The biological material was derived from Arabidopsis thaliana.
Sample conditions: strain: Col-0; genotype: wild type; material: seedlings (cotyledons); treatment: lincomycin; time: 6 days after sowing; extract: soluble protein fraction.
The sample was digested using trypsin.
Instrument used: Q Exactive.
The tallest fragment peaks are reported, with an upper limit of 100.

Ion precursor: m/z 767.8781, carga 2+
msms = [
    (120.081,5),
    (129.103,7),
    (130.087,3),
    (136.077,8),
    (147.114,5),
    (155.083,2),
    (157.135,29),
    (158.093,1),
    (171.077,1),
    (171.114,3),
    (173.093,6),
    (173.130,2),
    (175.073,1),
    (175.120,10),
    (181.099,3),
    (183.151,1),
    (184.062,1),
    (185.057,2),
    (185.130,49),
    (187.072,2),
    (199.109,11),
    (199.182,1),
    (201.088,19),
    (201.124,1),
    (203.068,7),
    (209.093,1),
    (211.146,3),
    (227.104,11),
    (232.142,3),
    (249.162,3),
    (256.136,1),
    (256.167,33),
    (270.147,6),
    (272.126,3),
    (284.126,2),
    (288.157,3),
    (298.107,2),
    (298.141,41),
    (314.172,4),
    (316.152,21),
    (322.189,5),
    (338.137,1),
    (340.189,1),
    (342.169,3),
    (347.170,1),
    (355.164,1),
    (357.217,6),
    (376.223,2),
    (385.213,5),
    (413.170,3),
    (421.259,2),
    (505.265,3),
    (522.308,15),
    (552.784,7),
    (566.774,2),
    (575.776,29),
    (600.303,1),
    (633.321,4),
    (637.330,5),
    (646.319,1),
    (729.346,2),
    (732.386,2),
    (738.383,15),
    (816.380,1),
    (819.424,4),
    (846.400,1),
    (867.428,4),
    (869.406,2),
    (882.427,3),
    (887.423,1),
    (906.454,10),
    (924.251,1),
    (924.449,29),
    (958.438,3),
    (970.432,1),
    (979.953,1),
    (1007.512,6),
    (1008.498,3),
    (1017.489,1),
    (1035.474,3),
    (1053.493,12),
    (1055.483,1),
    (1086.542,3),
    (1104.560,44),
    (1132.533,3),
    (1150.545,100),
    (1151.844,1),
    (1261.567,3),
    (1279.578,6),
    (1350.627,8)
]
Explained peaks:
175.120  y1 +R
322.189  y2 +F
421.259  y3 +V
522.308  y4 +T
637.330  y5 +D
738.383  y6 +T
867.428  y7 +E
924.449  y8 +G
1053.493  y9 +E
1150.545  y10 +P
575.776  y10²⁺
1279.578  y11 +E
1350.627  y12 +A
185.130  b2 +AL
256.167  b3 +A
385.213  b4 +E
158.093  y1-NH3
1035.474  y9-H2O
1132.533  y10-H2O
566.774  y10-H2O²⁺
1261.567  y11-H2O
157.135  a2
357.217  a4
173.093  internal-AE-CO
173.130  internal-TV-CO
187.072  internal-EG
199.109  internal-EP-CO
201.088  internal-AE
201.124  internal-TV
209.093  internal-EP-H2O
227.104  internal-EP
284.126  internal-PEG
298.141  internal-AEP
314.172  internal-LAE
316.152  internal-DTV
413.170  internal-EPEG
120.081  imm. F
Peptide call: ALAEPEGETDTVFR
Certainty: 99%
Alternative assignments: none found
Mods: none
Molecular formula: C66H103N17O25
Bonds covered: 12 of 13
Observed mass: 1533.742 Da